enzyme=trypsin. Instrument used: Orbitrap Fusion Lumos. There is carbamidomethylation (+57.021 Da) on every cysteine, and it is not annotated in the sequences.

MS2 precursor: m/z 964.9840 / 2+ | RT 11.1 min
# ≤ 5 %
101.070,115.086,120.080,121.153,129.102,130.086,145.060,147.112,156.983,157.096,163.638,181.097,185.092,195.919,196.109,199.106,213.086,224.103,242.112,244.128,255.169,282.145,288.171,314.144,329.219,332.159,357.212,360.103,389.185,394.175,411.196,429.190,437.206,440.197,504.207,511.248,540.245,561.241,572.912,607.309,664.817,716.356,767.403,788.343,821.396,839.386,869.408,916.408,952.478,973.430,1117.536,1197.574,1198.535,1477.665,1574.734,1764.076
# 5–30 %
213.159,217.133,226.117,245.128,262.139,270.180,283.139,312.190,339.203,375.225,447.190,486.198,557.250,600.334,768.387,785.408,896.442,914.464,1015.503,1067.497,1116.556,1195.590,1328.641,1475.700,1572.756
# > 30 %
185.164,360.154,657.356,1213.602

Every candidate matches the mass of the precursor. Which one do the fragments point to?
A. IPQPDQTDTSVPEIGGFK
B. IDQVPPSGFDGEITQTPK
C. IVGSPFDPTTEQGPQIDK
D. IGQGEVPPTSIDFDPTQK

Best fit: C
Per candidate, the matched b and y ions number 2 for A, 1 for B, 19 for C and 1 for D.

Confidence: 0.99
Peak assignments: y1 at 147.112 | y2 at 262.139 | y3 at 375.225 | y5 at 600.334 | y6 at 657.356 | y7 at 785.408 | y10 at 1116.556 | y11 at 1213.602 | y11^2+ at 607.309 | y12 at 1328.641 | y12^2+ at 664.817 | y13 at 1475.700 | y14 at 1572.756 | b2 at 213.159 | b3 at 270.180 | b4 at 357.212 | b7 at 716.356 | b9 at 914.464 | b10 at 1015.503 | y1-H2O at 129.102 | y1-NH3 at 130.086 | y2-H2O at 244.128 | y7-H2O at 767.403 | y7-NH3 at 768.387 | y11-H2O at 1195.590 | y15-H2O^2+ at 821.396 | b4-H2O at 339.203 | b9-H2O at 896.442 | a2 at 185.164 | a4 at 329.219 | GS internal at 145.060 | VG internal at 157.096 | PT-H2O internal at 181.097 | SP internal at 185.092 | PT internal at 199.106 | DP internal at 213.086 | PF-CO internal at 217.133 | GSP-H2O internal at 224.103 | PQ internal at 226.117 | GSP internal at 242.112 | PF internal at 245.128 | QGP internal at 283.139 | SPF internal at 332.159 | PFD internal at 360.154 | QGPQ internal at 411.196 | Imm-Q at 101.070 | Imm-F at 120.080